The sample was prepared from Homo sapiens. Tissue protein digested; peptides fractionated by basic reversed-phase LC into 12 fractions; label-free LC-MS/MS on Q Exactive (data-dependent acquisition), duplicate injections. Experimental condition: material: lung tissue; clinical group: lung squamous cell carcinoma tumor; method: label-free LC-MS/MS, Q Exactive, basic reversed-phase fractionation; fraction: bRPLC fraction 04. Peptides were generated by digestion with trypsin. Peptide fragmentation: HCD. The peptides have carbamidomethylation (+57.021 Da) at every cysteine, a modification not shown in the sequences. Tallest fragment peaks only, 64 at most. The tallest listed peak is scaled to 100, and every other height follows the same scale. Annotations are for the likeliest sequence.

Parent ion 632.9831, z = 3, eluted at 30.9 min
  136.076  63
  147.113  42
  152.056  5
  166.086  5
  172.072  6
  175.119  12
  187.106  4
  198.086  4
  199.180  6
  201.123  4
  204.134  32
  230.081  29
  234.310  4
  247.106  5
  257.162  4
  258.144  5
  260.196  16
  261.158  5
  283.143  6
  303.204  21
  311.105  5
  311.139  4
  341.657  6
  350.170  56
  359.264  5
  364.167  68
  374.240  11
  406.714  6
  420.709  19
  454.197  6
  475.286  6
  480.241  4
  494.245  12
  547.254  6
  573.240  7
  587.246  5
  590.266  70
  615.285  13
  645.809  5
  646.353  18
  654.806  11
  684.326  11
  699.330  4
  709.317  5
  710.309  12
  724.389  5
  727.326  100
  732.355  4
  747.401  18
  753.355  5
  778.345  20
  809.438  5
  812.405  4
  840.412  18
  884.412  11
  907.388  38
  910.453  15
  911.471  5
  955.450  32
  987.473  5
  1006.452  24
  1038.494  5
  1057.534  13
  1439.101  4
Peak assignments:
- y1, 147.113
- y2, 204.134
- y3, 303.204
- y4, 374.240
- y5, 475.286
- y7, 646.353
- y8, 747.401
- y9, 910.453
- y10, 1057.534
- b1, 172.072
- b4, 590.266
- b5, 727.326
- b5^2, 364.167
- b6, 840.412
- b6^2, 420.709
- b7, 987.473
- b7^2, 494.245
- b10^2, 654.806
- y2-NH3, 187.106
- b4-NH3, 573.240
- b5-H2O, 709.317
- b5-NH3, 710.309
- b10-H2O^2, 645.809
- b12-H2O^2, 753.355
- a5, 699.330
- int. IF, 261.158
- int. FY-CO, 283.143
- int. FY, 311.139
- Y immonium, 136.076
Peptide: (carb)-QRFDHIFYTGNTAVGK
Match probability: 99%
Mods: carbamylation on the N-terminus; Chemical formula: C85H125N25O25; Theoretical neutral mass: 1895.9278 Da; Share of listed intensity explained: 61%; Backbone bonds with an ion: 13 of 15; Taxon: Homo sapiens; Measured neutral mass: 1895.927 Da